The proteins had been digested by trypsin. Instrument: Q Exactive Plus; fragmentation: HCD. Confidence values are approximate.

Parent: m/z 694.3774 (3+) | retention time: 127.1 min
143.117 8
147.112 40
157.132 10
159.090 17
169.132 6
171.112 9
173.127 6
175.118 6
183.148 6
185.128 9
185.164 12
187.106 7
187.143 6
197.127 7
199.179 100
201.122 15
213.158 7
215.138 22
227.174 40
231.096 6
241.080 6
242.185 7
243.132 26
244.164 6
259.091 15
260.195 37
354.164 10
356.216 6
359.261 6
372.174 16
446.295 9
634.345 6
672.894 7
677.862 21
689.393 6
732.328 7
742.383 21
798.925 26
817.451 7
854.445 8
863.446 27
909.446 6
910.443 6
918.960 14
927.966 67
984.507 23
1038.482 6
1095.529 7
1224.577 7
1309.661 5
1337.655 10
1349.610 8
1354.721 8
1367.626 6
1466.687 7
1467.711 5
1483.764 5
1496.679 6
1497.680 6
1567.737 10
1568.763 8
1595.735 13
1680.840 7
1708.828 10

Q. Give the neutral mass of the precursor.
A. 2080.110 Da [(m/z − 1.00728) × 3].

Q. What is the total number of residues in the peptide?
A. The peptide is 18 residues long.

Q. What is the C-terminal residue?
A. K = lysine.

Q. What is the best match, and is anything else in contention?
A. IIQ(deam)ELESFFRGAGWSVIK
Probability correct: 99%

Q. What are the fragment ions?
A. 147.112 -> y1, 159.090 -> immonium W, 185.164 -> VI-28 internal, 187.106 -> SV internal, 199.179 -> a2, 213.158 -> VI internal, 215.138 -> y4-17^2, 227.174 -> b2, 231.096 -> Q(deam)E-28 internal, 241.080 -> Q(deam)E-18 internal, 242.185 -> y2-18, 243.132 -> IQ(deam) internal, 259.091 -> Q(deam)E internal, 260.195 -> y2, 354.164 -> IQ(deam)E-18 internal, 356.216 -> b3, 359.261 -> y3, 372.174 -> IQ(deam)E internal, 446.295 -> y4, 634.345 -> y11^2, 677.862 -> y12^2, 689.393 -> y6, 742.383 -> y13^2, 798.925 -> y14^2, 817.451 -> y8, 854.445 -> y15-18^2, 863.446 -> y15^2, 918.960 -> y16-18^2, 927.966 -> y16^2, 984.507 -> y17^2, 1354.721 -> y12, 1483.764 -> y13

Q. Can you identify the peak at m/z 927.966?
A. At m/z 927.966 the ion is y16^2, which denotes the last 16 residues (QELESFFRGAGWSVIK), charge 2+.

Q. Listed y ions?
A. y1, y2, y3, y4, y6, y8, y11, y12, y13, y14, y15, y16 and y17.

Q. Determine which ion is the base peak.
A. You are looking at a2 at m/z 199.179, which corresponds to the first 2 residues (II), charge 1+, minus CO.